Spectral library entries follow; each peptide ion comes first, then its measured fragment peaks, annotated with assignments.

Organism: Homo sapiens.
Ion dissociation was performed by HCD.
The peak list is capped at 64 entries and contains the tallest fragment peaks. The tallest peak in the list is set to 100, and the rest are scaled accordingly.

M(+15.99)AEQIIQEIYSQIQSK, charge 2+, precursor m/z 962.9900
155.081 5 b2-CH4SO
159.092 6
169.097 5
175.119 10
185.129 8
201.122 4
216.096 6
219.079 22 b2
225.097 5
234.144 6 y2
235.073 4
244.090 4
258.107 16
260.107 5
284.123 7 b3-CH4SO
314.131 5
315.130 6
322.187 32
345.178 9 y3-NH3
348.121 29 b3
353.180 7
360.546 4
362.204 19 y3
365.149 6
382.140 6
435.181 5
476.179 25 b4
547.769 5
561.262 6
572.244 6 b5-NH3
589.263 23 b5
603.339 6 y5
618.259 5
683.335 5
690.372 27 y6
707.357 10
761.782 6
794.387 18
803.384 6
831.451 40
832.432 100
834.094 6
843.412 6
853.436 23 y7
907.462 16
909.456 7
924.406 8
940.419 7
944.530 7
945.519 39
946.496 19
966.514 8 y8
980.458 9
1057.627 7
1058.602 22
1084.492 7
1095.562 10 y9
1163.610 19
1206.606 10 y10-NH3
1223.614 23 y10
1288.706 10
1336.709 43 y11
1337.734 15
1417.755 8
Estimated confidence: 99%